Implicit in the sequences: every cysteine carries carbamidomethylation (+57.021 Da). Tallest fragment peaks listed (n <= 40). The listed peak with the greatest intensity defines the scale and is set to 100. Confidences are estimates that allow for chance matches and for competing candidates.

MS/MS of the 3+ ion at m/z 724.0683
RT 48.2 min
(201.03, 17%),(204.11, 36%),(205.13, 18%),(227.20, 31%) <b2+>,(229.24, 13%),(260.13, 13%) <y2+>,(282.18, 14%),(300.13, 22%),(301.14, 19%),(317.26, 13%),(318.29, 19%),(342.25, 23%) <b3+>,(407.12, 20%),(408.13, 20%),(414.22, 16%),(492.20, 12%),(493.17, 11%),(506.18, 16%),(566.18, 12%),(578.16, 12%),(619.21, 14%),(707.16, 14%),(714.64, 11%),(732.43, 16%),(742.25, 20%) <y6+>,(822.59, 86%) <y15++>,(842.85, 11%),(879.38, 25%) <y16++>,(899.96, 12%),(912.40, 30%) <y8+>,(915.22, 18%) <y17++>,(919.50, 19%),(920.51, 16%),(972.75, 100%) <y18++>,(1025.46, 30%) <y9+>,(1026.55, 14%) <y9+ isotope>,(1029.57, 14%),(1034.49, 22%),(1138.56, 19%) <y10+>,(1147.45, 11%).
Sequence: IIDANPLASHILGLSHEEIK
How sure: 0.90
Share of listed intensity explained: 48%
Bond coverage: 9 of 19
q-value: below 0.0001
From protein: Sporulation kinase E (kinE, O31661)
Observed mass: 2169.183 Da

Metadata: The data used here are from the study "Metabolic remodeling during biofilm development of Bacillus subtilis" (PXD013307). Source organism: Bacillus subtilis subsp. subtilis NCIB 3610 = ATCC 6051 = DSM 10. Sample details: strain: NCIB 3610; material: pellicle biofilm cells; time: 28 h. The digest was prepared with trypsin. Dissociation method: HCD. Fragment masses are of low resolution, good to about 0.5 m/z.